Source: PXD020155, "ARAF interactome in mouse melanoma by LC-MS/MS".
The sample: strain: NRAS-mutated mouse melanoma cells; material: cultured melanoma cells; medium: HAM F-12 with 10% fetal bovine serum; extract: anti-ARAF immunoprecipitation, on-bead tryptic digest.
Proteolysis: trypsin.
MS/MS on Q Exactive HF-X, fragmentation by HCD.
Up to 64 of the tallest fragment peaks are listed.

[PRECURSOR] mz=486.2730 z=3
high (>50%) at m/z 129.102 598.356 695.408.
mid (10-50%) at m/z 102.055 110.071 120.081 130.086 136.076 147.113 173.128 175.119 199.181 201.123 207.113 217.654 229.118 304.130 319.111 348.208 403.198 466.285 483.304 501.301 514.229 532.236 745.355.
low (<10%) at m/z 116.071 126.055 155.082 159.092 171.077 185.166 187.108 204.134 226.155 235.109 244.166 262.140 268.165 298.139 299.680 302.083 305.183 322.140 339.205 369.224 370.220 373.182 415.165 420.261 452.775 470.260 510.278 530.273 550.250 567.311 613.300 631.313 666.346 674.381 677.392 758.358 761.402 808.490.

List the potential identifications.
VESFSVIPPPKEK - very strong

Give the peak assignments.
y6 695.408
y5 598.356
y1-H2O 129.102
y6²⁺ 348.208
a2 201.123
y1 147.113
imm F 120.081
b2 229.118
y4 501.301
y1-NH3 130.086
int(SF-CO) 207.113
int(SFS-H2O) 304.130
b5-H2O 532.236
imm E 102.055
int(SF) 235.109
y7 808.490
b6-H2O 631.313
y5²⁺ 299.680
int(SV) 187.108
int(SFS) 322.140
y6-H2O²⁺ 339.205
y6-H2O 677.392
b3-H2O 298.139
int(PK) 226.155
int(PPPK) 420.261
b5 550.250